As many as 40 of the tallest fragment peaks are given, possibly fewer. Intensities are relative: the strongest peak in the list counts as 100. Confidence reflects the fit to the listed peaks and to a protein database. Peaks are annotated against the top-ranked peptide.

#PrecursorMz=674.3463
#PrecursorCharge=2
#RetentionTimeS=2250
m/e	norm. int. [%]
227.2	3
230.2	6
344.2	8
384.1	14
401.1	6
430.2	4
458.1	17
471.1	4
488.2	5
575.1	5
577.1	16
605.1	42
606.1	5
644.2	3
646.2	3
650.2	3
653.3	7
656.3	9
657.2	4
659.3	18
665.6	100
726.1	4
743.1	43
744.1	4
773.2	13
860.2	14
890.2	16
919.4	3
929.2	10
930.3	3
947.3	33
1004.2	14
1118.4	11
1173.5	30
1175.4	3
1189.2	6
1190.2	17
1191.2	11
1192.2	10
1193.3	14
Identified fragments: 401.1 is y3 +PER, 488.2 is y4 +S, 575.1 is y5 +S, 646.2 is y6 +A, 743.1 is y7 +P, 890.2 is y8 +F, 1004.2 is y9 +N, 344.2 is b1 +(tmt)-N, 458.1 is b2 +N, 605.1 is b3 +F, 773.2 is b5 +PA, 860.2 is b6 +S, 947.3 is b7 +S, 1173.5 is b9 +PE, 384.1 is y3-NH3, 471.1 is y4-NH3, 726.1 is y7-NH3, 929.2 is b7-H2O, 430.2 is a2, 577.1 is a3, 919.4 is a7, 665.6 is parent-H2O^2, 606.1 is b3 M+1, 744.1 is y7 M+1
Best match: (tmt)-NNFPASSPER, secure, 99%
Modified residues: a TMT 6/10/11-plex tag on the N-terminus
Molecular formula: C55[13C]4H91N16[15N]O19
Calculated mass: 1346.6782 Da
Explained intensity: 76%
Source protein: Protein unc-13 homolog A (Unc13a, Q4KUS2)
Residues: 962-971
Stretches of unproven order: P8-E9

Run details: The biological source of the sample is Mus musculus. Digestion enzyme: trypsin. MS2 fragmentation method: CID. Fragments were measured at unit resolution, so match them within 0.5 m/z.